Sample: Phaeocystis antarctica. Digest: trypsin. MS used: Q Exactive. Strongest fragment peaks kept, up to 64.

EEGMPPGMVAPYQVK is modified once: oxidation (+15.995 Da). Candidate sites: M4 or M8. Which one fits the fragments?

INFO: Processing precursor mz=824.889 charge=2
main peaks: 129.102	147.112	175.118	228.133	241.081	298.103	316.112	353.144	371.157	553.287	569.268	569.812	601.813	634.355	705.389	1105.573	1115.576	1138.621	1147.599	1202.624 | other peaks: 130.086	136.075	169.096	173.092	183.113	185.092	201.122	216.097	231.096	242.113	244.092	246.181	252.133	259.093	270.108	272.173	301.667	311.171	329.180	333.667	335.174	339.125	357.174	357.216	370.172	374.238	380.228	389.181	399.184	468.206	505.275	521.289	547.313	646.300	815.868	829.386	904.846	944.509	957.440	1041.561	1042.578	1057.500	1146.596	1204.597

The modified residue is M8: EEGMPPGM(+15.99)VAPYQVK. Judged by y11 2+ at 601.813, y10 at 1105.573 and y11 at 1202.624, the fit is to M8 and not to M4.

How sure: near certain, 99%
Marked peaks: y11 2+ = 601.813 | y11-CH4SO 2+ = 569.812 | b3 = 316.112 | b2-H2O = 241.081 | y5 = 634.355 | y11-CH4SO = 1138.621 | b3-H2O = 298.103 | y11 = 1202.624 | y1 = 147.112 | internal QV = 228.133 | y10 = 1105.573 | y1-H2O = 129.102 | y10 2+ = 553.287 | y6 = 705.389 | internal PYQ = 389.181 | y1-NH3 = 130.086 | imm Y = 136.075 | b2 = 259.093 | y3 = 374.238 | internal AP = 169.096 | y2 = 246.181 | internal PPG = 252.133 | y10-CH4SO 2+ = 521.289 | a2 = 231.096 | y3-NH3 = 357.216